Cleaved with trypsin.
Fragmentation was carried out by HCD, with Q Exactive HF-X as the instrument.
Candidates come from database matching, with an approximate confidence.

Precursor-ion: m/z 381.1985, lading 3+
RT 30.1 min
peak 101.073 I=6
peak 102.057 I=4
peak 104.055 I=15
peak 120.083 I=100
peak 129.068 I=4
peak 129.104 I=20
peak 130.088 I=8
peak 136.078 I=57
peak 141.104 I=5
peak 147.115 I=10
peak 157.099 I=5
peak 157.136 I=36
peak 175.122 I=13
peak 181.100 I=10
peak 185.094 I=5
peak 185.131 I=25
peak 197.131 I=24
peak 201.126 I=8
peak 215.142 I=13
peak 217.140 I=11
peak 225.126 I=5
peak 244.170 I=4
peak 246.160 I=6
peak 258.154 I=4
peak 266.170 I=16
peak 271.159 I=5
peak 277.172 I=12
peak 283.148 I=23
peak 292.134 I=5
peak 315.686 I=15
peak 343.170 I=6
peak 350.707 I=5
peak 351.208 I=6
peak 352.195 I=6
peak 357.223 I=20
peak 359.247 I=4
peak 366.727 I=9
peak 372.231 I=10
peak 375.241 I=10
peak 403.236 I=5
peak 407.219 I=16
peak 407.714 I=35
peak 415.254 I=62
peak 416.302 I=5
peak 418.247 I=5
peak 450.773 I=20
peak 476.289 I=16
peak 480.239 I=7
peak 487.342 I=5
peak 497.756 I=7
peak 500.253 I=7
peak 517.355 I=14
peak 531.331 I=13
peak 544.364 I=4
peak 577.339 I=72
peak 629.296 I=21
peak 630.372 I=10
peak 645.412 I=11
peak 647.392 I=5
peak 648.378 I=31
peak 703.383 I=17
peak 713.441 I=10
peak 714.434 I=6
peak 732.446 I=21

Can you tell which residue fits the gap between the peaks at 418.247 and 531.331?
A gap of 113.084 fits leucine or isoleucine (L/I), residue mass 113.084.

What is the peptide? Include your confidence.
  FYQGDIRDK, 0.99

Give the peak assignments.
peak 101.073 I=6 immonium Q
peak 102.057 I=4 ?
peak 104.055 I=15 ?
peak 120.083 I=100 immonium F
peak 129.068 I=4 ?
peak 129.104 I=20 y1-H2O
peak 130.088 I=8 y1-NH3
peak 136.078 I=57 immonium Y
peak 141.104 I=5 ?
peak 147.115 I=10 y1
peak 157.099 I=5 ?
peak 157.136 I=36 ?
peak 175.122 I=13 ?
peak 181.100 I=10 ?
peak 185.094 I=5 ?
peak 185.131 I=25 ?
peak 197.131 I=24 ?
peak 201.126 I=8 ?
peak 215.142 I=13 ?
peak 217.140 I=11 ?
peak 225.126 I=5 ?
peak 244.170 I=4 ?
peak 246.160 I=6 ?
peak 258.154 I=4 ?
peak 266.170 I=16 y4^2+
peak 271.159 I=5 ?
peak 277.172 I=12 ?
peak 283.148 I=23 a2
peak 292.134 I=5 ?
peak 315.686 I=15 ?
peak 343.170 I=6 ?
peak 350.707 I=5 ?
peak 351.208 I=6 ?
peak 352.195 I=6 y6^2+
peak 357.223 I=20 ?
peak 359.247 I=4 ?
peak 366.727 I=9 ?
peak 372.231 I=10 ?
peak 375.241 I=10 ?
peak 403.236 I=5 ?
peak 407.219 I=16 y7-H2O^2+
peak 407.714 I=35 y7-NH3^2+
peak 415.254 I=62 ?
peak 416.302 I=5 ?
peak 418.247 I=5 y3
peak 450.773 I=20 ?
peak 476.289 I=16 ?
peak 480.239 I=7 ?
peak 487.342 I=5 ?
peak 497.756 I=7 y8^2+
peak 500.253 I=7 internal-DIRD
peak 517.355 I=14 ?
peak 531.331 I=13 y4
peak 544.364 I=4 ?
peak 577.339 I=72 ?
peak 629.296 I=21 ?
peak 630.372 I=10 ?
peak 645.412 I=11 ?
peak 647.392 I=5 ?
peak 648.378 I=31 ?
peak 703.383 I=17 y6
peak 713.441 I=10 ?
peak 714.434 I=6 ?
peak 732.446 I=21 ?

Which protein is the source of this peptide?
UDP-glucose 4-epimerase (galE, A0AAW8RCQ2, Carnobacterium divergens), residues 47 to 55 (not unique: other genes encoding it, 1).